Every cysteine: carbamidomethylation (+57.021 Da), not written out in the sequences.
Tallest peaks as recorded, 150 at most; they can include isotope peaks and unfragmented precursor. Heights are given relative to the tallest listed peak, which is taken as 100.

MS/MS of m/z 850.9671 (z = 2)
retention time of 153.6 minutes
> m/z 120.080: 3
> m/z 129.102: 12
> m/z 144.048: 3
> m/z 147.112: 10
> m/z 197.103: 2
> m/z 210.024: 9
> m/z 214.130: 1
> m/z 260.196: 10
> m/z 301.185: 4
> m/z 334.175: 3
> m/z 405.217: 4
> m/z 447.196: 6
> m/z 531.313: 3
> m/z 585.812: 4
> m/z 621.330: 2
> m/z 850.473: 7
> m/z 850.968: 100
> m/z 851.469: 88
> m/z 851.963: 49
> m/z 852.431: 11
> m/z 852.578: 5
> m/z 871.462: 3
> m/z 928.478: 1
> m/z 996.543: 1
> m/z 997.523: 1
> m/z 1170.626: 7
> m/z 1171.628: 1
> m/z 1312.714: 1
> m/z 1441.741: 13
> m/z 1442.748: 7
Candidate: GRPVYQVAIADAAEIK
Est. probability: 0.90
Formula: C76H125N21O23; Calculated mass: 1699.9257 Da; Matched intensity: 84%; Backbone bonds with an ion: 6 of 15; Neutral mass: 1699.920 Da
Peak identities: 129.102 -> y1-H2O; 147.112 -> y1; 197.103 -> b2-NH3; 214.130 -> b2; 260.196 -> y2; 531.313 -> y5; 585.812 -> b11^2+; 621.330 -> b12^2+; 850.968 -> precursor^2+; 851.469 -> precursor^2+ isotope; 851.963 -> precursor^2+ 2nd isotope; 1170.626 -> b11; 1171.628 -> b11 isotope; 1312.714 -> b13; 1441.741 -> b14; 1442.748 -> b14 isotope

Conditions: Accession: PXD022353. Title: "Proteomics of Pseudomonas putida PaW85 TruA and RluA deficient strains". The sample material stems from Pseudomonas putida KT2440. Conditions of this sample: strain: PaW85 (KT2440 isogenic); material: whole cells; genotype: wild type; medium: M9 glucose + casamino acids; time: mid-log phase. The peptides come from proteins digested with trypsin. Spectrometer: LTQ Orbitrap XL.